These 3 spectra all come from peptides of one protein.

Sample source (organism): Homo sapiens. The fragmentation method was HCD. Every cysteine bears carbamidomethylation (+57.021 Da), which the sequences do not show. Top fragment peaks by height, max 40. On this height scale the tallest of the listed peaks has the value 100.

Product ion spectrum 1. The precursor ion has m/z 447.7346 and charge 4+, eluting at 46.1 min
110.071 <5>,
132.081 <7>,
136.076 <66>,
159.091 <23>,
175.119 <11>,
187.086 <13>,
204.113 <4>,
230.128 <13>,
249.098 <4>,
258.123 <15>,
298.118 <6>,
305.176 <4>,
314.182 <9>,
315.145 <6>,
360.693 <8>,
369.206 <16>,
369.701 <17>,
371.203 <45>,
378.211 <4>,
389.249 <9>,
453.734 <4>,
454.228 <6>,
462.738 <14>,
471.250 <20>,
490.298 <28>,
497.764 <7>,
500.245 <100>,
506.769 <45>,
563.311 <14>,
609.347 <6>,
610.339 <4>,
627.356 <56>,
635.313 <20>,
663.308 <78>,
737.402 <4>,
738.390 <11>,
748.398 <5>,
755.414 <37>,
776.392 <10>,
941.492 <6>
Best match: RVDEYLAWQHTTLR (near certain)
Assigned peaks: imm H (110.07); imm Y (136.08); imm W (159.09); y1 (175.12); internal AW-CO (230.13); internal AW (258.12); y5-H2O(2+) (305.18); y5(2+) (314.18); internal WQ (315.15); y6-H2O(2+) (369.21); y6-NH3(2+) (369.70); b3 (371.20); y6(2+) (378.21); y3 (389.25); y7-NH3(2+) (462.74); y7(2+) (471.25); y4 (490.30); y8-H2O(2+) (497.76); b4 (500.25); y8(2+) (506.77); y9(2+) (563.31); y5-H2O (609.35); y5 (627.36); a5 (635.31); b5 (663.31); y6-H2O (737.40); y6-NH3 (738.39); a6 (748.40); y6 (755.41); b6 (776.39); y7 (941.49)

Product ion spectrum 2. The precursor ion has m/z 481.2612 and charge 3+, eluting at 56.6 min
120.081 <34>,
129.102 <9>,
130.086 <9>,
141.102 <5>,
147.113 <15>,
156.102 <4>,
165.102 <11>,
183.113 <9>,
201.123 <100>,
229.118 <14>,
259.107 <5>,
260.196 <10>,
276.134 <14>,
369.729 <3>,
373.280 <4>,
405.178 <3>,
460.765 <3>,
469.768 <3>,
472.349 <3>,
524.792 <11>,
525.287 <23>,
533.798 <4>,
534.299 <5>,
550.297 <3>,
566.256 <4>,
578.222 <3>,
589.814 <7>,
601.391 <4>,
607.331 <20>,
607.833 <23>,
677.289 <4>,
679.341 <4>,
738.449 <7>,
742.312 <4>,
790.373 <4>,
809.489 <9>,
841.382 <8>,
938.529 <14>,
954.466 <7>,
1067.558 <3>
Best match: DLFQEAHEVILK (near certain)
Assigned peaks: imm F (120.08); y1-H2O (129.10); y1-NH3 (130.09); y1 (147.11); a2 (201.12); b2 (229.12); y2 (260.20); internal FQ (276.13); y6(2+) (369.73); y3 (373.28); internal FQE (405.18); y8-H2O(2+) (460.77); y8(2+) (469.77); y4 (472.35); y9-H2O(2+) (524.79); y9-NH3(2+) (525.29); y9(2+) (533.80); y9(2+) isotope (534.30); y5 (601.39); y10(2+) (607.33); y10(2+) isotope (607.83); y6 (738.45); y7 (809.49); b7 (841.38); y8 (938.53)

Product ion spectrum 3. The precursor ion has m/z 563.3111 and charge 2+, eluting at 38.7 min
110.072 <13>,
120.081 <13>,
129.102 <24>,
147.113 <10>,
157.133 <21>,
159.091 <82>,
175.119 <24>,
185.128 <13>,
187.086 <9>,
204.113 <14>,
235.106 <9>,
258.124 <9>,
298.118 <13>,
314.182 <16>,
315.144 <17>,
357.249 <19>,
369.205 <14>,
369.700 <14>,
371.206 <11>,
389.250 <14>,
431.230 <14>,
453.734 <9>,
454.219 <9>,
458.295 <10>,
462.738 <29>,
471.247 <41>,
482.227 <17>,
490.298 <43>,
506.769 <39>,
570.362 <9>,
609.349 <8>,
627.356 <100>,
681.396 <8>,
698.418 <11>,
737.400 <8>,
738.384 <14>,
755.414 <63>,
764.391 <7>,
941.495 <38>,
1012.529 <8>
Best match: LAWQHTTLR (near certain)
Assigned peaks: imm H (110.07); a2 (157.13); imm W (159.09); y1 (175.12); b2 (185.13); internal AW (258.12); y5(2+) (314.18); internal WQ (315.14); y6-H2O(2+) (369.21); y6-NH3(2+) (369.70); b3 (371.21); y3 (389.25); y7-NH3(2+) (462.74); y7(2+) (471.25); y4 (490.30); y8(2+) (506.77); y5-H2O (609.35); y5 (627.36); y6-H2O (737.40); y6-NH3 (738.38); y6 (755.41); y7 (941.50); y8 (1012.53)

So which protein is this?
Glutathione S-transferase theta-1 (GSTT1, P30711).

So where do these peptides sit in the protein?
RVDEYLAWQHTTLR (94-107), LAWQHTTLR (99-107), DLFQEAHEVILK (205-216).

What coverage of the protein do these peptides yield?
That is 26 of 240 residues, so 11%.